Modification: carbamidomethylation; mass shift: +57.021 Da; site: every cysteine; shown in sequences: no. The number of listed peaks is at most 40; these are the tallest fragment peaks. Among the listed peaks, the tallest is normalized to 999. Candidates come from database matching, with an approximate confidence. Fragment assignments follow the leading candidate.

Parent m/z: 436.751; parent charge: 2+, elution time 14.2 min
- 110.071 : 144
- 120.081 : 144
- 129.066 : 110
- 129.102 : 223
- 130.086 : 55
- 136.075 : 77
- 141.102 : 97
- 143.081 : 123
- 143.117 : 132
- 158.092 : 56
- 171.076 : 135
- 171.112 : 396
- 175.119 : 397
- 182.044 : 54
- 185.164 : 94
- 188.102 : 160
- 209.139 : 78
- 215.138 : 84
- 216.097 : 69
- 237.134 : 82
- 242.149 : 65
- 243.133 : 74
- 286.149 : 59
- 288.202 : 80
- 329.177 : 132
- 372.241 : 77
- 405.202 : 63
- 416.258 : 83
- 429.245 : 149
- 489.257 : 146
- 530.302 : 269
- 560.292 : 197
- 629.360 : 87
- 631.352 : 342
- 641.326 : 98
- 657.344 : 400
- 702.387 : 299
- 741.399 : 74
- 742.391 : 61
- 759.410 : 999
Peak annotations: 129.07 int(GA), 143.12 a2, 158.09 y1-NH3, 171.11 b2, 175.12 y1, 188.10 int(TN-CO), 216.10 int(TN), 242.15 b3, 288.20 y2, 416.26 y3, 530.30 y4, 631.35 y5, 702.39 y6, 741.40 y7-H2O, 759.41 y7
Peptide candidates:
  LGATNQLR (confidence 99%)
Mods: none; Elemental formula: C36H65N13O12; Calculated monoisotopic mass: 871.4876 Da; Order not fixed by the main ion series: none

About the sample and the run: Proteins were digested with trypsin. Instrument = Q Exactive; fragmentation = HCD.